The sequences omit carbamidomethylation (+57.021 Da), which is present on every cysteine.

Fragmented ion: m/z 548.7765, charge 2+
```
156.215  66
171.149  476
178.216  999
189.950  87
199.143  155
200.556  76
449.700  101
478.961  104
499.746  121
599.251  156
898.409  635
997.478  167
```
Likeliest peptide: VVGK[+114.0429]YCEK
Conf.: 0.90
Molecular formula: C47H77N13O15S | Mass error: +0.2 ppm | Cleavages seen: 3 of 7 | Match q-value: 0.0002 | Source protein: Clathrin heavy chain 1 (CLTC, Q00610) | Protein positions: 904-911 | Taxon: Homo sapiens | Residues whose order the peaks leave open: G3-K4, Y5-K8
Peak identities: 898.409 -> y6, 171.149 -> a2, 997.478 -> y7, 599.251 -> y4, 199.143 -> b2

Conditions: Species of origin: Homo sapiens. Sample details: strain: HEK293T; material: cells; genotype: mysterin wild type overexpression; extract: K-ε-GG ubiquitin remnant peptide enrichment. Enzyme: trypsin. Recorded with HCD fragmentation (instrument: Orbitrap Fusion Lumos).